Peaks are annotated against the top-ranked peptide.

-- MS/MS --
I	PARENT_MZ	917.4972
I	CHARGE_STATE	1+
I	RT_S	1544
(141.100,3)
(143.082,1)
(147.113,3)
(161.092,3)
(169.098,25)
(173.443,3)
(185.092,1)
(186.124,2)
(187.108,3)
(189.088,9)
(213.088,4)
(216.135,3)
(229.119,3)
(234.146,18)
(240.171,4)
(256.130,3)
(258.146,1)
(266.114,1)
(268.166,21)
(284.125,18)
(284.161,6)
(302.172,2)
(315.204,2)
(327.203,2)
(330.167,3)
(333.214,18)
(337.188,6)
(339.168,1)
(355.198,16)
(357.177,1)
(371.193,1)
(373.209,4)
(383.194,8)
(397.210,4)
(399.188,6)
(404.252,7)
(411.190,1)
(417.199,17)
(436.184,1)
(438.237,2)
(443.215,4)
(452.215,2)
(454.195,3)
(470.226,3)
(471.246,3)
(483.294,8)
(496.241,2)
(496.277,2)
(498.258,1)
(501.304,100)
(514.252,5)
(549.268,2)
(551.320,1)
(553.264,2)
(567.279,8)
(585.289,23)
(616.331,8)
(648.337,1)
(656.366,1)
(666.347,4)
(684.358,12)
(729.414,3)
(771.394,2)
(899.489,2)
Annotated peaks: {"y1 +K": 147.113, "y2 +S": 234.146, "y3 +V": 333.214, "y4 +A": 404.252, "y5 +P": 501.304, "y6 +D": 616.331, "y7 +I": 729.414, "b2 +ST": 189.088, "b3 +I": 302.172, "b4 +D": 417.199, "b5 +P": 514.252, "b6 +A": 585.289, "b7 +V": 684.358, "b8 +S": 771.394, "y2-H2O": 216.135, "y3-H2O": 315.204, "y5-H2O": 483.294, "b4-H2O": 399.188, "b5-H2O": 496.241, "b6-H2O": 567.279, "b7-H2O": 666.347, "a2": 161.092, "a7": 656.366, "parent-H2O": 899.489, "internal-PA": 169.098, "internal-DP-CO": 185.092, "internal-VS": 187.108, "internal-DP": 213.088, "internal-ID": 229.119, "internal-AVS": 258.146, "internal-PAV": 268.166, "internal-DPA": 284.125, "internal-TID": 330.167, "internal-PAVS": 355.198, "internal-DPAV": 383.194, "internal-IDPA": 397.210}
Candidates, best first:
#1 STIDPAVSK	99%
Chemical formula: C39H68N10O15
Calculated mass: 916.4866 Da
Mass error: +3.7 ppm
Intensity explained: 85%
Cleavages seen: 7 of 8
Neutral mass: 916.490 Da
Residues whose order the peaks leave open: S1-T2

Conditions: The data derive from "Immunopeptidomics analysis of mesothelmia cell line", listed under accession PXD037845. The origin of the sample is Homo sapiens. HLA class I immunopeptidome of a patient-derived epithelioid mesothelioma cell line, explored to find candidate tumor antigens (cancer testis antigens, endogenous retrovirus-derived and modified peptides) for vaccines. HLA-I peptides were immunoprecipitated from one cell line and fractionated into 10 pooled RP-HPLC fractions, each analysed by LC-MS/MS. No protease digestion was performed before the peptides were measured. Spectra were acquired on Orbitrap Fusion.